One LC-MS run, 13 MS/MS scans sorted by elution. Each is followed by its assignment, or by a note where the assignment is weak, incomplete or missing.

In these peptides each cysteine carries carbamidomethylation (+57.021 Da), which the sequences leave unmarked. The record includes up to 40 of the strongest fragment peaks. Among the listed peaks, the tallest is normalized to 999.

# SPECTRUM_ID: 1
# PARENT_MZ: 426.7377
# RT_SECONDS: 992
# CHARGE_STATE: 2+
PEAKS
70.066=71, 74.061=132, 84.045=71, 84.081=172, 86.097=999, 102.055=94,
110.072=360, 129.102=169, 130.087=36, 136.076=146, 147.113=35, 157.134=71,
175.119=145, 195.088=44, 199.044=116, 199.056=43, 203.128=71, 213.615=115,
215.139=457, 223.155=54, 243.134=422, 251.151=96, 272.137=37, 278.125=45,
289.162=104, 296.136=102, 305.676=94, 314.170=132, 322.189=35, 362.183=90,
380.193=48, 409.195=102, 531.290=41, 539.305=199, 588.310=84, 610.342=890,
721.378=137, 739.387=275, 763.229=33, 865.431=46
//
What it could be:
  LEAIHNR [99%]
Explained peaks:
  84.045 imm. E-H2O
  86.097 imm. L/I
  102.055 imm. E
  110.072 imm. H
  175.119 y1
  215.139 a2
  223.155 internal-IH-CO
  243.134 b2
  251.151 internal-IH
  272.137 y2-NH3
  289.162 y2
  305.676 y5^2
  314.170 b3
  322.189 internal-AIH
  409.195 y3-NH3
  539.305 y4
  610.342 y5
  721.378 y6-H2O
  739.387 y6

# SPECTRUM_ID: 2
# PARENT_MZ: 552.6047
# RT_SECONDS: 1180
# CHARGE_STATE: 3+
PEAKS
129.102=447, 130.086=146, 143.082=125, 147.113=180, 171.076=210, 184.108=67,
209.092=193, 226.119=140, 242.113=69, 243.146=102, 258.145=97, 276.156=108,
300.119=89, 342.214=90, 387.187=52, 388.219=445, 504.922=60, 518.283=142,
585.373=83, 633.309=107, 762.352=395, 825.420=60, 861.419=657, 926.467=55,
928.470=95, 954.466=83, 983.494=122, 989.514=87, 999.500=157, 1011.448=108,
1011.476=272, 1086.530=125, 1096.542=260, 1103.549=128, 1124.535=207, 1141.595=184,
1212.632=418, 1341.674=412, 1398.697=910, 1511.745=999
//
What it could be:
  AGQVYEFESLDEIR [50%]
  NELGITFTLM[Oxidation]DEEK [5%]
Explained peaks, taking the likeliest candidate:
  861.419 y7
  1011.448 b9
  1124.535 b10
Apparently also in the isolation window: NKVEDIEEK, charge 2, m/z 552.28; its peaks: y1 147.113, b2 243.146, y2 276.156, b3 342.214, y4 518.283, y5 633.309, y6 762.352, y8 989.514

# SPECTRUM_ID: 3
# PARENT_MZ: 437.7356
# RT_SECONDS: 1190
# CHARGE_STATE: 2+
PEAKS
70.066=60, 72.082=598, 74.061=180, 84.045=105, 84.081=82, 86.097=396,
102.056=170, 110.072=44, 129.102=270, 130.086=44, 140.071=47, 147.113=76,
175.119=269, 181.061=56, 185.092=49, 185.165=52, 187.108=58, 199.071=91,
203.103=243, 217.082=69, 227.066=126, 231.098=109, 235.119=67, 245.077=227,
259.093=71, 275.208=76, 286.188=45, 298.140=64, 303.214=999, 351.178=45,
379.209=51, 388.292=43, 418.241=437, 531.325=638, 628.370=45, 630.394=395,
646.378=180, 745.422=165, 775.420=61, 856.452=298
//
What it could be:
  EDVLDKR [99%]
Explained peaks:
  72.082 imm. V
  84.045 imm. E-H2O
  84.081 imm. K-NH3
  86.097 imm. L/I
  102.056 a1
  175.119 y1
  217.082 a2
  227.066 b2-H2O
  245.077 b2
  286.188 y2-NH3
  303.214 y2
  418.241 y3
  531.325 y4
  630.394 y5
  745.422 y6

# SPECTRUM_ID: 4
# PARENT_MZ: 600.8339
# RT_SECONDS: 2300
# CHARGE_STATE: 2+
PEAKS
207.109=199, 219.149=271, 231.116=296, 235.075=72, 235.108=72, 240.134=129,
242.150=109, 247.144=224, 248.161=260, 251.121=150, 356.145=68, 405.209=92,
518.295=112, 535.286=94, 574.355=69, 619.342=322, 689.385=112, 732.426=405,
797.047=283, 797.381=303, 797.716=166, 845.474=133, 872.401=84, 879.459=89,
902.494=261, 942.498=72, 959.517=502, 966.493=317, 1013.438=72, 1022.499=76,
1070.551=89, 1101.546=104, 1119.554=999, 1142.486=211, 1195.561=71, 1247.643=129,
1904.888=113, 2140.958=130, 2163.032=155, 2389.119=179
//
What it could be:
  IQNGVDINSIK [90%]
Explained peaks:
  242.150 b2
  535.286 y10-H2O^2
  574.355 y5
  689.385 y6
  845.474 y8
  942.498 y9-NH3
  959.517 y9
  1070.551 y10-NH3

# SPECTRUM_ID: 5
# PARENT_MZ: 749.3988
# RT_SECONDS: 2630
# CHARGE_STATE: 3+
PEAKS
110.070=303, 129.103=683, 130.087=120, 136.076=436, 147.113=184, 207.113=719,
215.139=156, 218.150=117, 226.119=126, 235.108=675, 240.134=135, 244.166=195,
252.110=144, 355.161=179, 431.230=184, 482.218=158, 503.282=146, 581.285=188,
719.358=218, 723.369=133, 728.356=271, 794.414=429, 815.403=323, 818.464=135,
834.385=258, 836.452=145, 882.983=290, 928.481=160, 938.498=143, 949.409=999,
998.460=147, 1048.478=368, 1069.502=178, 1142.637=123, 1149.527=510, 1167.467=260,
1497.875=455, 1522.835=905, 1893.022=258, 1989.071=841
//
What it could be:
  HNMVVFPLKDGTIPHEVQGK [90%]
Explained peaks:
  110.070 imm. H
  129.103 y1-H2O
  130.087 y1-NH3
  147.113 y1
  252.110 b2
  482.218 b4
  581.285 b5
  728.356 b6
  794.414 y7
  882.983 y16^2
  938.498 b8

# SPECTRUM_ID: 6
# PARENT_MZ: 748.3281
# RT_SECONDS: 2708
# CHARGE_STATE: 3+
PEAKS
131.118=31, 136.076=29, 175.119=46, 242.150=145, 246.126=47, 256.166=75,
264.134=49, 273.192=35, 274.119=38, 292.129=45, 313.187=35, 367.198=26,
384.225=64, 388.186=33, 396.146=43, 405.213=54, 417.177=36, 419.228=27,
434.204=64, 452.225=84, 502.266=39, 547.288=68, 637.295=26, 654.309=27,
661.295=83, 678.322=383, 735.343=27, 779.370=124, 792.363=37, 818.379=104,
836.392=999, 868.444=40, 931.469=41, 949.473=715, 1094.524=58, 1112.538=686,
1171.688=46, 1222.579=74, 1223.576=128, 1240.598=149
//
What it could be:
  QPSDPTTGQIDM[Oxidation]STMNFNDK [35%]
  QPSDPTTGQIDMSTM[Oxidation]NFNDK [25%]
Explained peaks, taking the likeliest candidate:
  637.295 y5
Apparently also in the isolation window: AAIQYIGTPENYR, charge 2, m/z 748.38; its peaks: y1 175.119, b3 256.166, b4 384.225, y3 452.225, b5 547.288, y5 678.322, y6 779.370, y7 836.392, y8 949.473, y9 1112.538, y10 1240.598

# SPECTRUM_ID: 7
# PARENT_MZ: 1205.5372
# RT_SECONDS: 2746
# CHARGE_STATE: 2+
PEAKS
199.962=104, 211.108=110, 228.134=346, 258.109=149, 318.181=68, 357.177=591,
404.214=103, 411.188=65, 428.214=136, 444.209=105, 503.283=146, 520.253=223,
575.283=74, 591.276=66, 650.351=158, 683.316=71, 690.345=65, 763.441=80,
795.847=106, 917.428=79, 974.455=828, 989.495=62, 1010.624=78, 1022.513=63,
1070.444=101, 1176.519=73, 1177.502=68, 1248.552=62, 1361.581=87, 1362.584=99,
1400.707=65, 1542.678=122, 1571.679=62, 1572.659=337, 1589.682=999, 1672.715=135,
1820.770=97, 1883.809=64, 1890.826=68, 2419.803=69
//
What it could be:
  VQEVAFM[Oxidation]PMNASDGPHYGANMK [90%]
Explained peaks:
  211.108 b2-NH3
  228.134 b2
  258.109 internal-QE
  318.181 internal-VAF
  357.177 b3
  428.214 internal-QEVA
  520.253 y5
  683.316 y6
  917.428 y8
  974.455 y9
  1176.519 y11
  1361.581 y13
  1362.584 y13 13C
  1571.679 y15-H2O
  1572.659 b15-H2O
  1589.682 y15
  1672.715 y16-CH4SO
  1883.809 y17
  1890.826 b17

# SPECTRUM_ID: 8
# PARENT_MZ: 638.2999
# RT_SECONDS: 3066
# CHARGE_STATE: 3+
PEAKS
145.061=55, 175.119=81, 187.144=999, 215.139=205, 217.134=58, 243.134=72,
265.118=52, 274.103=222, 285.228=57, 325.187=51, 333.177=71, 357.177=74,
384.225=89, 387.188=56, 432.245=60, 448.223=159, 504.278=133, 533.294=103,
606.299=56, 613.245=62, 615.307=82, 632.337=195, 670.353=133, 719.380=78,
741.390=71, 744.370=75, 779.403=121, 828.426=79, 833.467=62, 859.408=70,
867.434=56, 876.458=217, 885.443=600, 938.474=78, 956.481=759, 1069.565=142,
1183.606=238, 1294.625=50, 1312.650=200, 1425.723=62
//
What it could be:
  EYMKPIDCPFQTLDR [90%]
Explained peaks:
  175.119 y1
  265.118 a2
  504.278 y4
  615.307 y5-NH3
  632.337 y5
  744.370 b6-H2O
  779.403 y6
  859.408 b7-H2O
  876.458 y7

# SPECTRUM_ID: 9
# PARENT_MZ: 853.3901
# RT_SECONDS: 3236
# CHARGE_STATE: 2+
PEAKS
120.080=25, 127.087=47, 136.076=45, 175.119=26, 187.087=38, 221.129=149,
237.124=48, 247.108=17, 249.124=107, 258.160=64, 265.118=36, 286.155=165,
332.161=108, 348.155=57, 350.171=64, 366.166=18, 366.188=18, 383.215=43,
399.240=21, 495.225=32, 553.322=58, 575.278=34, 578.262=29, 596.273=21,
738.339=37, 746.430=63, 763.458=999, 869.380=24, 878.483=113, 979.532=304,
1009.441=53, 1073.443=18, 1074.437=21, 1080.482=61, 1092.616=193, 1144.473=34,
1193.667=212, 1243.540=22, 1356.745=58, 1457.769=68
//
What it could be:
  VWLYAGM[Oxidation]MYGNEQK [85%]
Explained peaks:
  136.076 imm. Y
  258.160 a2
  286.155 b2
  399.240 b3
  575.278 y5
  738.339 y6
  869.380 y7
  1009.441 y9-CH4SO
  1073.443 y9
  1080.482 y10-CH4SO
  1144.473 y10
  1243.540 y11-CH4SO

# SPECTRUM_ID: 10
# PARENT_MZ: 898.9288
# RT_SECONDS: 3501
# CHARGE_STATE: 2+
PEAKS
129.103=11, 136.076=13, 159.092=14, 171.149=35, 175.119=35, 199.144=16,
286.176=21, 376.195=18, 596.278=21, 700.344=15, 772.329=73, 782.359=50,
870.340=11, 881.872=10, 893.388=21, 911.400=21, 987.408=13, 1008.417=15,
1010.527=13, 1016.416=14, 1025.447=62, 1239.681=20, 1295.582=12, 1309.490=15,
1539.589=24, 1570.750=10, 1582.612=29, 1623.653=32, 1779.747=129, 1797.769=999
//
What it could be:
  TDNQSELSYIQELEK [60%]
Explained peaks:
  129.103 y1-H2O
  136.076 imm. Y

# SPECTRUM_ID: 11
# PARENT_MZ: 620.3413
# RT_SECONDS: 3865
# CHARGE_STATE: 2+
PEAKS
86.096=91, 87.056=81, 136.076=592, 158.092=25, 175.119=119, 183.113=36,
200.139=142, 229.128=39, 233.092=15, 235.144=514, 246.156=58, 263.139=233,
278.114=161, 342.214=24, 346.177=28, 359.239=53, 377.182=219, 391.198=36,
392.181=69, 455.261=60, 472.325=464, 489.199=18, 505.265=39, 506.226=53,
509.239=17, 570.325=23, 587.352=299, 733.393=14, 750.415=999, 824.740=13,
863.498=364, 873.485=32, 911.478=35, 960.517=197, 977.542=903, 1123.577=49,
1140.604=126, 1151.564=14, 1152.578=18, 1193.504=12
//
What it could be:
  VYNIYDIIAR [99%]
Explained peaks:
  86.096 imm. L/I
  87.056 imm. N
  136.076 imm. Y
  158.092 y1-NH3
  175.119 y1
  229.128 y2-NH3
  235.144 a2
  246.156 y2
  263.139 b2
  278.114 internal-YN
  342.214 y3-NH3
  359.239 y3
  377.182 b3
  391.198 internal-YNI
  392.181 internal-IYD
  472.325 y4
  505.265 internal-IYDI
  506.226 internal-NIYD
  570.325 y5-NH3
  587.352 y5
  733.393 y6-NH3
  750.415 y6
  863.498 y7
  960.517 y8-NH3
  977.542 y8
  1123.577 y9-NH3
  1140.604 y9

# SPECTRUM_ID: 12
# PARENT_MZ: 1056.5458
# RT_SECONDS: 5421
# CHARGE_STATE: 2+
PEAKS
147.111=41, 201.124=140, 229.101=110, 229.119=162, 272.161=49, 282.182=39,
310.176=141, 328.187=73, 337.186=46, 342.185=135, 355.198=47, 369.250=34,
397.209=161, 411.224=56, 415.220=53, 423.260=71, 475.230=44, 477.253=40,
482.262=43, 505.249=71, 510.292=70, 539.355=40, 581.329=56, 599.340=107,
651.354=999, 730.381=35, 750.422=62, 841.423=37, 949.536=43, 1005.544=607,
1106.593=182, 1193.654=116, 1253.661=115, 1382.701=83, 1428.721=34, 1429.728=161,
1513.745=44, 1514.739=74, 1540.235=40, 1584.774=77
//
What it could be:
  DLVSLAMEFTPGTVPMIYK [99%]
Explained peaks:
  147.111 y1
  201.124 a2
  229.101 internal-PM
  229.119 b2
  272.161 internal-SLA
  310.176 y2
  328.187 b3
  342.185 internal-PMI
  355.198 internal-PGTV
  397.209 b4-H2O
  415.220 b4
  423.260 y3
  505.249 internal-PMIY
  510.292 b5-H2O
  581.329 b6-H2O
  599.340 b6
  651.354 y5
  730.381 b7
  750.422 y6
  1005.544 y9
  1106.593 y10
  1253.661 y11
  1382.701 y12
  1513.745 y13
  1514.739 y13 13C
  1584.774 y14

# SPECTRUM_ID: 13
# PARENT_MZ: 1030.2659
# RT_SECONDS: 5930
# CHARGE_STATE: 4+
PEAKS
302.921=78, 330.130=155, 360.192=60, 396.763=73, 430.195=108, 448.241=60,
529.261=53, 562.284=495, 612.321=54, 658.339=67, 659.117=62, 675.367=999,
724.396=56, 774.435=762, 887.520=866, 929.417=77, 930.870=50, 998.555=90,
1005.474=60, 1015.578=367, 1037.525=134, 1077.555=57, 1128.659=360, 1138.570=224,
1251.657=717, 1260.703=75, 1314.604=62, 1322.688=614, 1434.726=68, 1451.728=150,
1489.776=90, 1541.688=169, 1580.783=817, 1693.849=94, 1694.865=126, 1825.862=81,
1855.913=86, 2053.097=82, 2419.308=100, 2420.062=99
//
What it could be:
  EDLPIRPTDTIAEELYTLTENNTNDMLQLVLNSDVK [90%]
Explained peaks:
  330.130 internal-AEE
  430.195 internal-LNSD
  448.241 y4
  562.284 y5
  658.339 y6-NH3
  675.367 y6
  724.396 b6
  774.435 y7
  887.520 y8
  998.555 y9-NH3
  1015.578 y9
  1037.525 b9
  1077.555 b19-H2O^2
  1128.659 y10
  1138.570 b10
  1251.657 b11
  1322.688 b12
  1434.726 b13-NH3
  1451.728 b13
  1580.783 b14
  1693.849 b15
  1694.865 b15 13C

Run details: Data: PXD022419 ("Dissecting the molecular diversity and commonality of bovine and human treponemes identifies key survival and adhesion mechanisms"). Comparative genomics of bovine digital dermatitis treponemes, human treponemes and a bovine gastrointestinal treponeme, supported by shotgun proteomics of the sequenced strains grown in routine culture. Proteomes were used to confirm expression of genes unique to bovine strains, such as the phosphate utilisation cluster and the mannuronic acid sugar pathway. Sample details: organism: Treponema phagedenis; material: cell pellet. The enzyme used for digestion was trypsin. Recorded on Q Exactive.